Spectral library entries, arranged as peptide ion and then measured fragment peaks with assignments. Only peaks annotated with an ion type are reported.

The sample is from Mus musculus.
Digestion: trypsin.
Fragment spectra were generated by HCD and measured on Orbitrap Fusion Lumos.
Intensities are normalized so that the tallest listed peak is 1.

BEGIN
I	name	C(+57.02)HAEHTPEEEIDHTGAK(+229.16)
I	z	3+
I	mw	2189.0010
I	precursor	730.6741
mass/charge|relative abundance|ion
230.170|0.352|whole tag
298.096|0.642|b(2)
338.146|0.113|internal-HAE
362.719|0.278|y(5)-H2O++
369.134|0.347|b(3)
371.723|0.173|y(5)++
376.275|0.346|y(1)
420.232|0.105|y(6)-H2O++
498.175|0.177|b(4)
504.334|1.000|y(3)
605.382|0.890|y(4)
635.234|0.097|b(5)
718.865|0.202|y(11)-H2O++
724.432|0.115|y(5)-H2O
727.871|0.282|y(11)++
736.283|0.195|b(6)
742.439|0.284|y(5)
769.390|0.093|y(12)-H2O++
778.391|0.114|y(12)++
839.454|0.085|y(6)-H2O
857.465|0.227|y(6)
970.555|0.159|y(7)
1220.466|0.164|b(10)
1430.558|0.124|b(12)-H2O
1448.573|0.183|b(12)
1454.731|0.259|y(11)
END
Certainty: 99%

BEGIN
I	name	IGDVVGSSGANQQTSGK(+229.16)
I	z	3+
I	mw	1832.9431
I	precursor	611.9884
mass/charge|relative abundance|ion
143.118|0.028|a(2)
145.061|0.027|internal-GS
171.113|0.070|b(2)
186.087|0.057|internal-AN
199.144|0.027|internal-VV
216.098|0.029|internal-SGA
226.118|0.044|internal-VGS-H2O
230.170|0.203|whole tag
243.108|0.102|internal-NQ
244.129|0.076|internal-VGS
257.124|0.032|internal-QQ
272.124|0.185|internal-GDV
286.140|0.697|b(3)
330.140|0.048|internal-SGAN
343.198|0.058|internal-VVGS
357.213|0.319|a(4)
366.216|0.034|y(5)-H2O++
371.167|0.053|internal-NQQ
371.192|0.125|internal-GDVV
376.276|0.309|y(1)
385.208|0.205|b(4)
430.246|0.028|y(6)-H2O++
433.297|0.790|y(2)
439.255|0.056|y(6)++
456.281|0.059|a(5)
484.276|0.062|b(5)
502.319|0.040|y(3)-H2O
520.329|0.986|y(3)
603.365|0.071|y(4)-H2O
621.376|1.000|y(4)
731.424|0.161|y(5)-H2O
732.409|0.174|y(5)-NH3
749.434|0.222|y(5)
843.426|0.036|b(10)
860.466|0.088|y(6)-NH3
877.493|0.029|y(6)
957.468|0.040|b(11)
974.511|0.030|y(7)-NH3
991.535|0.037|y(7)
END
Certainty: 99%